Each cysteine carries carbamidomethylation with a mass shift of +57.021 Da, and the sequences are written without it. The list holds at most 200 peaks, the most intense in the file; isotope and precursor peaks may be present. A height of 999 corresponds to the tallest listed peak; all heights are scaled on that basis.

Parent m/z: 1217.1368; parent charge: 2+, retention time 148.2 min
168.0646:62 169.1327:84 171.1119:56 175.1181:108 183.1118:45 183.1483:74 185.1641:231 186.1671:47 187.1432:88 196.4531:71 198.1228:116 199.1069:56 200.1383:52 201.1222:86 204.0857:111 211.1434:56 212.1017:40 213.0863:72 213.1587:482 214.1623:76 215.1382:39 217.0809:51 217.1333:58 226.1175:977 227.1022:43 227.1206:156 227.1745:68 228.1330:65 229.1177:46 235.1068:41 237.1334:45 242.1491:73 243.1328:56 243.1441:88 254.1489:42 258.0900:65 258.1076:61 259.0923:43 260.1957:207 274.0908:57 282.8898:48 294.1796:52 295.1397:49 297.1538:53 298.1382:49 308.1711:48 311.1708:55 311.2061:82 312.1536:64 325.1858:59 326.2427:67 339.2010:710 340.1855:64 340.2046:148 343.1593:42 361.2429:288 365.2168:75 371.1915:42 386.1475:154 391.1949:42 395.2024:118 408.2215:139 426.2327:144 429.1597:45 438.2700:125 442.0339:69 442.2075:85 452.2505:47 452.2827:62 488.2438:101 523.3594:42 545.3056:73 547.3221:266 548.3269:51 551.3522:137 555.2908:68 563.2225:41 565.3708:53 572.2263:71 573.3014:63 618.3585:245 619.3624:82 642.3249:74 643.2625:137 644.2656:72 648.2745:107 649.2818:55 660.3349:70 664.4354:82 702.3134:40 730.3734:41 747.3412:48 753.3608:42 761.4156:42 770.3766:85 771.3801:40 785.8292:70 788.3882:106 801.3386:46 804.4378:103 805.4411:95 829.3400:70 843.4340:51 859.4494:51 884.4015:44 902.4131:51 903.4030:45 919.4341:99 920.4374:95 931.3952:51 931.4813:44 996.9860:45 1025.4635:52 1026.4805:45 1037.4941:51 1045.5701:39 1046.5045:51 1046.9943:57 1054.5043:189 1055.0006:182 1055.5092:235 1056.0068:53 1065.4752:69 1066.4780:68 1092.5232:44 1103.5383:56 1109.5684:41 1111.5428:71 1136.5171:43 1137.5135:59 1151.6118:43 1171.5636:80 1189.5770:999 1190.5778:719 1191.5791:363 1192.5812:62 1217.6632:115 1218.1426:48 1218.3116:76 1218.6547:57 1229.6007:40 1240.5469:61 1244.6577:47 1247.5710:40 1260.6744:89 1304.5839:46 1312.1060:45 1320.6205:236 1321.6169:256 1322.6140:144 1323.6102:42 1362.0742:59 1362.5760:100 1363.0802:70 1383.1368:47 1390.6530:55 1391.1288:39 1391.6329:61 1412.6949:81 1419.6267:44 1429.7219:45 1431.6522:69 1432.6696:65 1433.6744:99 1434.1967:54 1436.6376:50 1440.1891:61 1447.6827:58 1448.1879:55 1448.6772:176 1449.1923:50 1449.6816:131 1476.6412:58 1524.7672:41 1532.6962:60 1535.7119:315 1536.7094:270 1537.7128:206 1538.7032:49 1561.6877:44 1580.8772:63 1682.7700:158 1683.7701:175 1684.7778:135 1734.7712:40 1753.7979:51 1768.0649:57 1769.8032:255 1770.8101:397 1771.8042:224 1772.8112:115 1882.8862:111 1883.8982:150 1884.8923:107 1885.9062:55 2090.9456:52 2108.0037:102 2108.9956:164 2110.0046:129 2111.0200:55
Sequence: VLLPQLSFSQMPCQWAWTLK, fairly high
Chemical formula: C114H173N27O28S2
Monoisotopic mass: 2432.2385 Da
Precursor mass error: +8.4 ppm
Intensity explained: 55%
Backbone bonds with an ion: 15 of 19
Protein match: Alpha-L-fucosidase (FUCA2, A0A671WFC5)
Position in protein: 434-453
Taxon: Sparus aurata
Neutral mass: 2432.259 Da
Peak labels:
185.1641 → a2+
186.1671 → a2+ iso1
213.1587 → b2+
214.1623 → b2+ iso1
260.1957 → y2+
326.2427 → b3+
339.2010 → int LPQ
340.2046 → int LPQ iso1
361.2429 → y3+
386.1475 → int PCQ
426.2327 → int PQLS
452.2827 → int LLPQ
523.3594 → a5+
547.3221 → y4+
548.3269 → y4+ iso1
551.3522 → b5+
572.2263 → int PCQW
573.3014 → int PQLSF
618.3585 → y5+
619.3624 → y5+ iso1
643.2625 → int PCQWA
644.2656 → int PCQWA iso1
660.3349 → int PQLSFS
664.4354 → b6+
804.4378 → y6+
805.4411 → y6+ iso1
829.3400 → int PCQWAW
1054.5043 → y17++
1055.0006 → y17++ iso1
1055.5092 → y17++ iso2
1056.0068 → y17++ iso3
1092.5232 → y8+
1171.5636 → y9-H2O+
1189.5770 → y9+
1190.5778 → y9+ iso1
1191.5791 → y9+ iso2
1192.5812 → y9+ iso3
1244.6577 → b11+
1320.6205 → y10+
1321.6169 → y10+ iso1
1322.6140 → y10+ iso2
1323.6102 → y10+ iso3
1431.6522 → y11-NH3+
1448.6772 → y11+
1449.6816 → y11+ iso1
1535.7119 → y12+
1536.7094 → y12+ iso1
1537.7128 → y12+ iso2
1538.7032 → y12+ iso3
1682.7700 → y13+
1683.7701 → y13+ iso1
1684.7778 → y13+ iso2
1769.8032 → y14+
1770.8101 → y14+ iso1
1771.8042 → y14+ iso2
1772.8112 → y14+ iso3
1882.8862 → y15+
1883.8982 → y15+ iso1
1884.8923 → y15+ iso2
1885.9062 → y15+ iso3
2108.0037 → y17+
2108.9956 → y17+ iso1
2110.0046 → y17+ iso2
2111.0200 → y17+ iso3

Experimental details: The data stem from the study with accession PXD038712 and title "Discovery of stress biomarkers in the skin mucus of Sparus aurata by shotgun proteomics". Source species: Sparus aurata. Recorded for this sample: material: skin mucus; treatment: hypoxia. The protease used was trypsin. The instrument in this experiment was Q Exactive.